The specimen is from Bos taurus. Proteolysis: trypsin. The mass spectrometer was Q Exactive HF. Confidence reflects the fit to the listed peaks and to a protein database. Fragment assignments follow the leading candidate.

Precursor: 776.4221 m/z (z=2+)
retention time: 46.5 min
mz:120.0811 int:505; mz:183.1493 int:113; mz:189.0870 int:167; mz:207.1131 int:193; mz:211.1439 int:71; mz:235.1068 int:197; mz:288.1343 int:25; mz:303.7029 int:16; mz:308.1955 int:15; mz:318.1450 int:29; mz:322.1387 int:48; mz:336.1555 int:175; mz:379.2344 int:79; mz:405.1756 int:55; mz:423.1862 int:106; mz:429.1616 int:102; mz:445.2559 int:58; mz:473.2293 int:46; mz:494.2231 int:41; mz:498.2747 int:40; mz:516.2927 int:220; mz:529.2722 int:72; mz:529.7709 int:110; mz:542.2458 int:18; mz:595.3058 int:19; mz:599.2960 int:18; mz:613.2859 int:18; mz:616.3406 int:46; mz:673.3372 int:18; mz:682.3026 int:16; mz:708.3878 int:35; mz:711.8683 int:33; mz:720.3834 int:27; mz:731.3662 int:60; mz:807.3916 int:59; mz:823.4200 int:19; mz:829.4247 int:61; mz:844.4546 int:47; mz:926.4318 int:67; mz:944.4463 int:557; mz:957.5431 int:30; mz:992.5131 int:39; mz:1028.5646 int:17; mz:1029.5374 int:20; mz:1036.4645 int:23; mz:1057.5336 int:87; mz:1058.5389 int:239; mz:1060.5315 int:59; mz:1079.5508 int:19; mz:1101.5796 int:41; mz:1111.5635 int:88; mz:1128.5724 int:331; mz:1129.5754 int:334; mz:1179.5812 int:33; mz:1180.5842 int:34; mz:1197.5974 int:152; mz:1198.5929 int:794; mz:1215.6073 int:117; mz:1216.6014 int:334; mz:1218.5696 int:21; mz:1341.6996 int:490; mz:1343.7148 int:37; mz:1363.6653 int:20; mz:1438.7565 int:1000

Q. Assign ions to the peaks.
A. y5 (616.3406), y6 +D (731.3662), y7 +L (844.4546), y8 +L (957.5431), y9 +A (1028.5646), y12 +PDT (1341.6996), y13 +P (1438.7565), b2 +LP (211.1439), b3 +P (308.1955), b6 +DTA (595.3058), b7 +L (708.3878), a2 (183.1493)

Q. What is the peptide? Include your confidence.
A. LPPDTALLDLQNNK
Confidence in the match: high

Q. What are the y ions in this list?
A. y5, y6, y7, y8, y9, y12 and y13.